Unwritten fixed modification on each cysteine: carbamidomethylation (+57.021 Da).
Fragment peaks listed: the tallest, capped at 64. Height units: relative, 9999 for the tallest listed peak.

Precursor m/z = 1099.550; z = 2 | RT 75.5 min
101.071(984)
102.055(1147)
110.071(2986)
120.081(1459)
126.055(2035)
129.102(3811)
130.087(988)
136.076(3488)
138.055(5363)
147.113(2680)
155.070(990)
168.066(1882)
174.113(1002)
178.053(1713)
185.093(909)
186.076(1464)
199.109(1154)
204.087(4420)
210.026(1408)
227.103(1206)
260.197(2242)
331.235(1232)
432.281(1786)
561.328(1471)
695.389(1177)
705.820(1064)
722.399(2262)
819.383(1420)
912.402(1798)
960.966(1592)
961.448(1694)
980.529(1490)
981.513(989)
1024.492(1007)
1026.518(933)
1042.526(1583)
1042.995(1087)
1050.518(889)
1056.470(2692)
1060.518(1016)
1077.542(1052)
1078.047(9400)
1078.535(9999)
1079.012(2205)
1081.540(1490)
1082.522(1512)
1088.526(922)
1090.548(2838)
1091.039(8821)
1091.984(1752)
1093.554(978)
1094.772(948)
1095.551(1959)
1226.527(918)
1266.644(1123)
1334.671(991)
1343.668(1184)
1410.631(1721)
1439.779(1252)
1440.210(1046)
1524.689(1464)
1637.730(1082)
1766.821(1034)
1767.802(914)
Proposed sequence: [Carbamyl]-AYTNFDAERDALNIETAIK
Posterior probability: 80%
Not ruled out: none of these, probability 20%
Observed mass: 2197.085 Da
Matched peaks: 1091.039 -> parent-17^2, 129.102 -> y1-18, 136.076 -> Imm-Y, 1090.548 -> parent-18^2, 147.113 -> y1, 722.399 -> y13^2, 260.197 -> y2, 432.281 -> y4, 1410.631 -> b12, 961.448 -> b17-17^2, 1042.526 -> y18^2, 561.328 -> y5, 1524.689 -> b13, 120.081 -> Imm-F, 819.383 -> b14^2, 331.235 -> y3, 102.055 -> Imm-E, 1637.730 -> b14, 705.820 -> b12^2, 1766.821 -> b15, 130.087 -> y1-17, 1226.527 -> b10

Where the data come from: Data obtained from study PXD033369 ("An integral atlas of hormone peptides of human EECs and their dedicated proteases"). Organism of origin: Homo sapiens. Recorded for this sample: genotype: CPE knockout. Proteins were subjected to digestion with trypsin. Instrument: Orbitrap Exploris 480.